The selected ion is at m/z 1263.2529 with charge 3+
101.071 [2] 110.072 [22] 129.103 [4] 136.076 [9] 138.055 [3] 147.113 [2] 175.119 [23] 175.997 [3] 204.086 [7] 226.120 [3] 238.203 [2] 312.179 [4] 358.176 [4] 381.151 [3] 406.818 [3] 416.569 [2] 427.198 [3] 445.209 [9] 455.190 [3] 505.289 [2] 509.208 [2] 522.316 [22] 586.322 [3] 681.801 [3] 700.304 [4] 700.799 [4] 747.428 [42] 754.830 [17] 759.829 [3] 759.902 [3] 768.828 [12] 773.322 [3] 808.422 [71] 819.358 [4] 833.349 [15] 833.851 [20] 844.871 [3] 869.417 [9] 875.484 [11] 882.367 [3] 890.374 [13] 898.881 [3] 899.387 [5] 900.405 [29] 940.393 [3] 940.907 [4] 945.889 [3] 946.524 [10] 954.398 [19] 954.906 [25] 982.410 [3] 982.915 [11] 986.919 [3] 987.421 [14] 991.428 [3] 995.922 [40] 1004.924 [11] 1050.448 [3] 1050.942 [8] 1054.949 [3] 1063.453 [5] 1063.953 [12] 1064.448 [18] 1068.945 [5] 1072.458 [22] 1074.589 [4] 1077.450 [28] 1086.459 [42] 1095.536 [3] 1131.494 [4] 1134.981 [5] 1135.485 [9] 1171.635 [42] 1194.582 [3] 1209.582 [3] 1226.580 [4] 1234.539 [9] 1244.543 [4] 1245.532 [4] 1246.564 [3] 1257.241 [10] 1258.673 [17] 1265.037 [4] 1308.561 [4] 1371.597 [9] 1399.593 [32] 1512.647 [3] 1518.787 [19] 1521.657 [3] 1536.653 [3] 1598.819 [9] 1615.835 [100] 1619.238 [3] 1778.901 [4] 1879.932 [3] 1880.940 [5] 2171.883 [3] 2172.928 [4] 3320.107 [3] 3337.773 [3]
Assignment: SSEPVREDSSGMHHENQTYPPYSPQAQPQPIHR as its M+1 isotope (0.90)
Chemical formula: C161H240N50O55S
Calculated monoisotopic mass: 3785.7241 Da
Intensity explained: 76%
Protein: Tight junction protein 1 (TJP1, Q07157)
Residues: 877-909
Taxon: Homo sapiens
Precursor neutral mass: 3786.737 Da (M+1 peak)
Fragment assignments:
ion	m/z
y1	175.119
y2	312.179
y4	522.316
y6	747.428
y7	875.484
y8	946.524
y9	1074.589
y10	1171.635
y10²⁺	586.322
y11	1258.673
y13	1518.787
y13²⁺	759.902
y14	1615.835
y14²⁺	808.422
y15	1778.901
y16	1879.932
y20²⁺	1194.582
b8	900.405
b11	1131.494
b13	1399.593
b13²⁺	700.304
b14	1536.653
b14²⁺	768.828
b15²⁺	833.349
b16²⁺	890.374
b17²⁺	954.398
b18²⁺	1004.924
b19²⁺	1086.459
b20²⁺	1134.981
b22²⁺	1265.037
b23²⁺	1308.561
y4-NH3	505.289
y14-NH3	1598.819
b14-H2O²⁺	759.829
b17-NH3²⁺	945.889
b18-H2O²⁺	995.922
b19-H2O²⁺	1077.450
a13	1371.597
prec-NH3³⁺	1257.241
int. PQ	226.120
int. YPP	358.176
int. HEN	381.151
int. PPYS	445.209
int. HENQ	509.208
immonium Q	101.071
immonium H	110.072
immonium Y	136.076
b13²⁺ isotope	700.799
b15²⁺ isotope	833.851
b17²⁺ isotope	954.906
b20²⁺ isotope	1135.485
y16 isotope	1880.940

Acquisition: Sample: Homo sapiens. The sample: material: kidney tissue; method: LC-MS/MS, Q Exactive HF. Digest: trypsin. Dissociation method: HCD.